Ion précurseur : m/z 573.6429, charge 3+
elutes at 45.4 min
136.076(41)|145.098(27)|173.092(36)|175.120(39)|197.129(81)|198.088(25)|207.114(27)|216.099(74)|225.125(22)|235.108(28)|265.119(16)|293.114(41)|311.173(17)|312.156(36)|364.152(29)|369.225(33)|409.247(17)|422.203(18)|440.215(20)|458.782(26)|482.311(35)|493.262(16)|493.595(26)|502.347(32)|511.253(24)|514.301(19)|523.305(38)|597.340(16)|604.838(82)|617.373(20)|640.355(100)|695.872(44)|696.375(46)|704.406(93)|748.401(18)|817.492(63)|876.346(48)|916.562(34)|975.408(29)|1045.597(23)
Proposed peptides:
- [Gln->pyro-Glu]-QISQAYEVLSDAKKR (99%)
Mods: cyclisation to pyroglutamate on the N-terminus; Molecular formula: C75H123N21O25; Theoretical neutral mass: 1717.8999 Da; Matched intensity: 79%; Backbone bonds with an ion: 11 of 14; Order taken from the database: Q1-I2, A12-K14
Labelled peaks:
ion	m/z
Y immonium	136.076
y1+	175.120
a2+	197.129
int(SQ-H2O)	198.088
b2-H2O+	207.114
int(SQ)	216.099
b2+	225.125
int(AY)	235.108
int(YE-CO)	265.119
int(YE)	293.114
b3+	312.156
int(AYE)	364.152
y7++	409.247
b4-H2O+	422.203
b4+	440.215
y8++	458.782
y4+	502.347
b5+	511.253
y9-H2O++	514.301
y9++	523.305
y10++	604.838
y5+	617.373
y11++	640.355
y12-NH3++	695.872
y12-NH3++ isotope	696.375
y6+	704.406
y7+	817.492
y8+	916.562
y9+	1045.597

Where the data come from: The sample was obtained from Homo sapiens. Proteins were subjected to digestion with trypsin. Fragmented using HCD.